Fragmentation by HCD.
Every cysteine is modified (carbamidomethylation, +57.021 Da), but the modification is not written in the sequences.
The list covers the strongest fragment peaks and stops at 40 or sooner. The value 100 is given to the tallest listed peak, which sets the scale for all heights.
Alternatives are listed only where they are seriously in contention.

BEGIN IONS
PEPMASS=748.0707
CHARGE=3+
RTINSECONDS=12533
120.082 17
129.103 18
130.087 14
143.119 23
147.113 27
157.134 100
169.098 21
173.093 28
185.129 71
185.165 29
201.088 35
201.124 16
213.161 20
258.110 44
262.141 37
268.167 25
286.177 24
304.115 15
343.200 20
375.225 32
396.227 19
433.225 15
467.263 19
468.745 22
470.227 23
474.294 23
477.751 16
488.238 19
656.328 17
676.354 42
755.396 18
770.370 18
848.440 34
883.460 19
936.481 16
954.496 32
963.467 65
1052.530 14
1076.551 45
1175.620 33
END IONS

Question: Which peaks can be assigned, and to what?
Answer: 147.113 (y1 +K), 262.141 (y2 +D), 375.225 (y3 +L), 474.294 (y4 +V), 676.354 (y6 +SD), 848.440 (y8 +TA), 963.467 (y9 +D), 1076.551 (y10 +L), 1175.620 (y11 +V), 185.129 (b2 +AL), 286.177 (b3 +T), 488.238 (b5 +SD), 656.328 (b7 +PA), 755.396 (b8 +V), 883.460 (b9 +Q), 954.496 (b10 +A), 129.103 (y1-H2O), 130.087 (y1-NH3), 268.167 (b3-H2O), 470.227 (b5-H2O), 936.481 (b10-H2O), 157.134 (a2), 169.098 (int. PA), 173.093 (int. TA), 185.165 (int. IV-CO), 213.161 (int. IV), 304.115 (int. TSD), 396.227 (int. PAVQ), 467.263 (int. PAVQA)

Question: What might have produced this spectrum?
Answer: ALTSDPAVQAIVLDTASDVLDK
Assignment confidence: 99%